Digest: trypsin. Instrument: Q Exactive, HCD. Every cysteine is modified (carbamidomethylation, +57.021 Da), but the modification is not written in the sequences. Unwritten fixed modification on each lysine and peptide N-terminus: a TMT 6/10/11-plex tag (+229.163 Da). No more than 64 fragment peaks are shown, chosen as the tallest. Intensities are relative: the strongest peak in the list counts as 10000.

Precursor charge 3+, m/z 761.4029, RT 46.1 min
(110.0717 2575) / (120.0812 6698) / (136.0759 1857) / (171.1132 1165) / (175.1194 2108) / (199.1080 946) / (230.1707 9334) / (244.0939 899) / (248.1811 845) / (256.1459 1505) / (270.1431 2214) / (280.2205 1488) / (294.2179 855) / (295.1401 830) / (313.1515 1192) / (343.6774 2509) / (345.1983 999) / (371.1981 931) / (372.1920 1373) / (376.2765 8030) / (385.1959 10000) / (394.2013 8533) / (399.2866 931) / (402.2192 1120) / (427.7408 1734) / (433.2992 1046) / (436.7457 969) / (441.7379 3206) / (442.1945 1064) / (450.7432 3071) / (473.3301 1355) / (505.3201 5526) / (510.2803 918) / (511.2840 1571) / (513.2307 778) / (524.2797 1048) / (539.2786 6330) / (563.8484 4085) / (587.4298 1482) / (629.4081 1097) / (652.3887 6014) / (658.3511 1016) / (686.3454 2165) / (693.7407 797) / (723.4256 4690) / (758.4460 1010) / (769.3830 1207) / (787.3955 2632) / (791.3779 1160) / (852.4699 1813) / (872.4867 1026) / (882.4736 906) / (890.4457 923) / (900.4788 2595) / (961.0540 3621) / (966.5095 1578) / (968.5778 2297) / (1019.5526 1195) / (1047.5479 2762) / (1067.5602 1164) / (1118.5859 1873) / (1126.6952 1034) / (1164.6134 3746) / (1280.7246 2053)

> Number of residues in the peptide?
16 amino acid residues.

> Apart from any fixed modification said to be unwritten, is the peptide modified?
No.

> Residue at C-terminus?
K, that is, lysine.

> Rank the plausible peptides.
DGHFTLFAPTNEAFEK, secure, 99%

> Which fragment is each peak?
immonium H 110.0717
immonium F 120.0812
internal PT-CO 171.1132
internal PT 199.1080
whole tag 230.1707
internal NE 244.0939
b3^2+ 270.1431
internal PTN-H2O 295.1401
internal PTN 313.1515
b4^2+ 343.6774
b1 345.1983
y1 376.2765
b5-H2O^2+ 385.1959
b5^2+ 394.2013
b2 402.2192
b6-H2O^2+ 441.7379
internal PTNE 442.1945
b6^2+ 450.7432
y2 505.3201
a3 511.2840
internal PTNEA 513.2307
b7^2+ 524.2797
b3 539.2786
y3 652.3887
a4 658.3511
b4 686.3454
y4 723.4256
b5-H2O 769.3830
b5 787.3955
y5 852.4699
a6 872.4867
b6-H2O 882.4736
b6 900.4788
y6 966.5095
a7 1019.5526
b7 1047.5479
y7 1067.5602
b8 1118.5859
y8 1164.6134

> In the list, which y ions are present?
y1, y2, y3, y4, y5, y6, y7 and y8.

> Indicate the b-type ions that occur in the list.
b1, b2, b3, b4, b5, b6, b7 and b8.